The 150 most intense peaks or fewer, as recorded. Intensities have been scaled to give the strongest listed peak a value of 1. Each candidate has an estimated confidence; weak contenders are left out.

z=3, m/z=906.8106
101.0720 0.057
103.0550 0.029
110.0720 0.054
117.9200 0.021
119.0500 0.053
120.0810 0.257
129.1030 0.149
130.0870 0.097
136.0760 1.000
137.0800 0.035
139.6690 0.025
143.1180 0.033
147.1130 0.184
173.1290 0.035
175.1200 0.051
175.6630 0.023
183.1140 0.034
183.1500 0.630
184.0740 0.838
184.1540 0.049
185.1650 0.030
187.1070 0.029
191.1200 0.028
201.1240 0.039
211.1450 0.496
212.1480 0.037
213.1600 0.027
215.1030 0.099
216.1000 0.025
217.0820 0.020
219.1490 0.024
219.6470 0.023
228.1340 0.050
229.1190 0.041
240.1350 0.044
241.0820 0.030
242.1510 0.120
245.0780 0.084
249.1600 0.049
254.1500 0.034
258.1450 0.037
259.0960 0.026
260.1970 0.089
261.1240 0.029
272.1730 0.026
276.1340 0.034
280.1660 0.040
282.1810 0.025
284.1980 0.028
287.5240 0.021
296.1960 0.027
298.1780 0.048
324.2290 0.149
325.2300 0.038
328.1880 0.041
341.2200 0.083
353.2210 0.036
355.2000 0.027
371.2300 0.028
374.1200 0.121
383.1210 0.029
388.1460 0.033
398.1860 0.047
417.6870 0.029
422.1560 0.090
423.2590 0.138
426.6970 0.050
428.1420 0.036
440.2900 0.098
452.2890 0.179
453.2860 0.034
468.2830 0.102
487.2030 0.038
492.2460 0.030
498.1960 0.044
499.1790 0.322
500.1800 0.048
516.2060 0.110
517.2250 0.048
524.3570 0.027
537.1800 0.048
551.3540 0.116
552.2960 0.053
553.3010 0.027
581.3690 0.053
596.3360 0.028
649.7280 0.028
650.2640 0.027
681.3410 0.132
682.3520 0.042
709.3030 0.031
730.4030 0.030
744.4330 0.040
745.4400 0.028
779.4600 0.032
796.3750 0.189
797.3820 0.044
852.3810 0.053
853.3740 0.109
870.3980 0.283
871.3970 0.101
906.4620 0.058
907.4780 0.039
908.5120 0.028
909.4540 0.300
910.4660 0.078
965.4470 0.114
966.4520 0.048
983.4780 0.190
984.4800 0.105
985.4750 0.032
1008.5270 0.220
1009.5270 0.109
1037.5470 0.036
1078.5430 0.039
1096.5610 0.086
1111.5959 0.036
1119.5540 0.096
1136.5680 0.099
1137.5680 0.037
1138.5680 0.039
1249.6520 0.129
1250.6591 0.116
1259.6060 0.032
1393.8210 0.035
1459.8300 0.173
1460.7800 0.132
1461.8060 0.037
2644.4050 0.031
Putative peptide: QSDNAPLSGLLYPILQVLDEEYLK, 0.99
Mods: none
Calculated mass: 2717.4164 Da
Backbone bonds with an ion: 16 of 23
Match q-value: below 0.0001
Source protein: Tyrosine--tRNA ligase (NCU07755, Q7S1S3)
Species: Neurospora crassa
Identified fragments: y1+ at 147.1130 | y2+ at 260.1970 | y3+ at 423.2590 | y4+ at 552.2960 | y5+ at 681.3410 | y6+ at 796.3750 | y7+ at 909.4540 | y8+ at 1008.5270 | y9+ at 1136.5680 | y10+ at 1249.6520 | y12+ at 1459.8300 | y12++ at 730.4030 | b2+ at 216.1000 | b5+ at 516.2060 | b9+ at 870.3980 | b10+ at 983.4780 | b11+ at 1096.5610 | b12+ at 1259.6060 | y1-H2O+ at 129.1030 | y1-NH3+ at 130.0870 | y9-NH3+ at 1119.5540 | b4-NH3+ at 428.1420 | b5-H2O+ at 498.1960 | b5-NH3+ at 499.1790 | b7-NH3+ at 709.3030 | b9-H2O+ at 852.3810 | b9-NH3+ at 853.3740 | b11-H2O+ at 1078.5430 | a1+ at 101.0720 | int(LS-CO) at 173.1290 | int(LS-H2O) at 183.1140 | int(PL-CO) at 183.1500 | int(VL-CO) at 185.1650 | int(LS) at 201.1240 | int(PL) at 211.1450 | int(VL) at 213.1600 | int(DE-CO) at 217.0820 | int(QV) at 228.1340 | int(LD) at 229.1190 | int(LSG-H2O) at 240.1350 | int(LQ) at 242.1510 | int(DE) at 245.0780 | int(LSG) at 258.1450 | int(YP) at 261.1240 | int(PLS-H2O) at 280.1660 | int(APL) at 282.1810 | int(GLL) at 284.1980 | int(PLS) at 298.1780 | int(PIL) at 324.2290 | int(VLD) at 328.1880 | int(LQV) at 341.2200 | int(LSGL) at 371.2300 | int(DEE) at 374.1200 | int(SDNA) at 388.1460 | int(EEY) at 422.1560 | int(PILQ) at 452.2890 | int(PLSGL) at 468.2830 | int(LDEE) at 487.2030 | int(DEEY) at 537.1800 | int(PILQV) at 551.3540 | imm. Y at 136.0760 | imm. Y isotope at 137.0800 | int(PL-CO) isotope at 184.1540 | int(PL) isotope at 212.1480 | int(PIL) isotope at 325.2300 | b5-NH3+ isotope at 500.1800 | y4+ isotope at 553.3010 | y6+ isotope at 797.3820 | b9+ isotope at 871.3970 | b10+ isotope at 984.4800 | b10+ 2nd isotope at 985.4750 | y8+ isotope at 1009.5270 | y9+ isotope at 1137.5680 | y9+ 2nd isotope at 1138.5680 | y10+ isotope at 1250.6591

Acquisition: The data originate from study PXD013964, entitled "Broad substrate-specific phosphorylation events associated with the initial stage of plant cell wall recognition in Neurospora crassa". Taxonomy: Neurospora crassa. Sample details: strain: FGSC 2489; genotype: wild type; medium: Vogel's salts, pre-grown on 2% sucrose; treatment: D-xylose; dose: 2 mM; time: 2 minute. The protease here was trypsin. Spectrometer: Q Exactive.